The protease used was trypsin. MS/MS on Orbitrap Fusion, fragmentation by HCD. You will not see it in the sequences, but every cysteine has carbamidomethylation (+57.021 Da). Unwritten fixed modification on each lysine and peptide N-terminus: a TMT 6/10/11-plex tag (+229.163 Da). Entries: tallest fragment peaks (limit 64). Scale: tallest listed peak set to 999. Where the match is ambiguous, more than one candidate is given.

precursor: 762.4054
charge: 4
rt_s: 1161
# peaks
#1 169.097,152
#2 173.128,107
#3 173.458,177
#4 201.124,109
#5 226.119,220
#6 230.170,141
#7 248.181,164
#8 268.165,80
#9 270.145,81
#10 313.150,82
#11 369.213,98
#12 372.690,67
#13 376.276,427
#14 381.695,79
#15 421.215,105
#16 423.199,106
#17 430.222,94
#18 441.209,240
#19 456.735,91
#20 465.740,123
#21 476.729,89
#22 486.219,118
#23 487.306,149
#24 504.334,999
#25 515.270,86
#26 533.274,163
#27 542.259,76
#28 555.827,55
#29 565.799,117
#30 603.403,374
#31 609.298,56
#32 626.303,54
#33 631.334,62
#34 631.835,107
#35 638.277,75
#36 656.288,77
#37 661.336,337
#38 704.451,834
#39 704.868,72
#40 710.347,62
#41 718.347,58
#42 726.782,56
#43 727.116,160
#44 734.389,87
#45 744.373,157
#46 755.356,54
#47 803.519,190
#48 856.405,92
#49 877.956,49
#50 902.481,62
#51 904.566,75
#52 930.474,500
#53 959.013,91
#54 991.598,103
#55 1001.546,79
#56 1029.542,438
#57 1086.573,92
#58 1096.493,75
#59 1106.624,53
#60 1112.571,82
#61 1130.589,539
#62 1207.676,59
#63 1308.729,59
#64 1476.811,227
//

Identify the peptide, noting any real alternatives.
DSTQTPAVTPQSQPATTDSTVTVQK
Est. probability: 99%

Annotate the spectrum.
376.276 -> y1, 504.334 -> y2, 603.403 -> y3, 704.451 -> y4, 803.519 -> y5, 904.566 -> y6, 991.598 -> y7, 1106.624 -> y8, 1207.676 -> y9, 1308.729 -> y10, 1476.811 -> y12, 959.013 -> y16^2, 533.274 -> b3, 661.336 -> b4, 930.474 -> b7, 1029.542 -> b8, 1130.589 -> b9, 487.306 -> y2-17, 515.270 -> b3-18, 744.373 -> b5-18, 1112.571 -> b9-18, 902.481 -> a7, 1001.546 -> a8, 169.097 -> internal-PA, 173.128 -> internal-VT-28, 201.124 -> internal-VT, 226.119 -> internal-PQ, 268.165 -> internal-PAV, 270.145 -> internal-TPA, 313.150 -> internal-PQS, 369.213 -> internal-TPAV, 441.209 -> internal-PQSQ, 486.219 -> internal-PATTD, 609.298 -> internal-PQSQPA, 230.170 -> intact tag

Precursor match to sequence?
The theoretical value, m/z 762.4041, yields a relative error of +1.7 ppm.